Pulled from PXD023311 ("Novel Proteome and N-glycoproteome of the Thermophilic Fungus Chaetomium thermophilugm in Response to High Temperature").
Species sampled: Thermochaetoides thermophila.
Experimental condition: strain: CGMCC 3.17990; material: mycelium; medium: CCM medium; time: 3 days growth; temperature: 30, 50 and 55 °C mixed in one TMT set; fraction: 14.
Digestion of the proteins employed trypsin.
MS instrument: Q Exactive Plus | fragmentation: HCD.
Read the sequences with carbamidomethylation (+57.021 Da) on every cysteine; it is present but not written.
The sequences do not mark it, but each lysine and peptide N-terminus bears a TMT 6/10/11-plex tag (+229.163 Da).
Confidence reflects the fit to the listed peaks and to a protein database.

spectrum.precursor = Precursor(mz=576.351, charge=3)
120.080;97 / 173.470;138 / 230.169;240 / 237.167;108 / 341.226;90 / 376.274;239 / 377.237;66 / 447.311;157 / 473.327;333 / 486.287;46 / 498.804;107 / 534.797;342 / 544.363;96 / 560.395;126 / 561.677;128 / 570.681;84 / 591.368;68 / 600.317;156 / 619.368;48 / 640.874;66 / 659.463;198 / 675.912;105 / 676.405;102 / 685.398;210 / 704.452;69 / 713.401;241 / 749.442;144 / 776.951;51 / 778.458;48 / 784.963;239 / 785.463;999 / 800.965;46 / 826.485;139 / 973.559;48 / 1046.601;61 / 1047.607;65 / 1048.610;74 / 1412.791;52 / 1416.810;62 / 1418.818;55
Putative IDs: {"FLTILNDVLAK and a sodium ion in place of a proton (+21.982 Da), position not fixed by the fragments": "90%"}
Taxon: Chaetomium thermophilum
Precursor neutral mass: 1726.031 Da
Fragment matches:
Imm-F: 120.08
tag ion: 230.17
y1: 376.27
b1: 377.24
y2: 447.31
y3: 560.40
precursor-NH3+++: 570.68
b3: 591.37
y9++: 619.37
y4: 659.46
y10++: 675.91
b4: 704.45
y5-H2O: 778.46